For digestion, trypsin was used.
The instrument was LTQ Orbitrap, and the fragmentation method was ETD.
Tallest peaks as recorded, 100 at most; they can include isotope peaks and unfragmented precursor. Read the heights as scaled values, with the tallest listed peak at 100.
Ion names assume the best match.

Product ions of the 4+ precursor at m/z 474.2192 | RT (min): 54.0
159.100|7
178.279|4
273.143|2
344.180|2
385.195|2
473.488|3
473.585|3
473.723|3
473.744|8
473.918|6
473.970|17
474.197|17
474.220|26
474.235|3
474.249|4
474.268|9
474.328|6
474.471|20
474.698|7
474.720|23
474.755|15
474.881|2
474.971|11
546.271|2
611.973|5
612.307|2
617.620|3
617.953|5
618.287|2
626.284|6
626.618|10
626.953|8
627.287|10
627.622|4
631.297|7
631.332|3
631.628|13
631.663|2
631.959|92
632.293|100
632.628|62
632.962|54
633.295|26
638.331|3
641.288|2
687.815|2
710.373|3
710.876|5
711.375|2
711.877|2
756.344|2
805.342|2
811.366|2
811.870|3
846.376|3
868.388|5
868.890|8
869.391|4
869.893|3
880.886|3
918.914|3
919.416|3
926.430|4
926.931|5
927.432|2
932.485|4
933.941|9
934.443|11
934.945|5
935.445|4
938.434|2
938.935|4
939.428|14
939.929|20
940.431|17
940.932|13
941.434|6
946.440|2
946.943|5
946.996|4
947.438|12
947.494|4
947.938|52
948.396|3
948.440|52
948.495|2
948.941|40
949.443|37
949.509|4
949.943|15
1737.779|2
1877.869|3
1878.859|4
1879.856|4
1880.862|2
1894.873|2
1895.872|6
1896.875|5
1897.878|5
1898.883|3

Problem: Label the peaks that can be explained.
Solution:
z1 +R 159.100
c5 641.288
c15^2 868.890
p^4 474.220
p^3 631.959
p^2 947.438
p^3+i 632.293
p^3+2i 632.628
p^3+3i 632.962
c15^2+i 869.391
c15^2+2i 869.893

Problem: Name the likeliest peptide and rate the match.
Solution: ELDHEDSHLNLDETAR 99%

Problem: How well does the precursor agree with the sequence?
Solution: m/z calculated: 474.2198. Resulting error: -1.2 ppm.

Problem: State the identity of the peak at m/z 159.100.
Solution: Ion: z1. m/z: 159.100. Corresponds to the last residue (R), charge 1+.

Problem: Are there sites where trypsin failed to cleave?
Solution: No.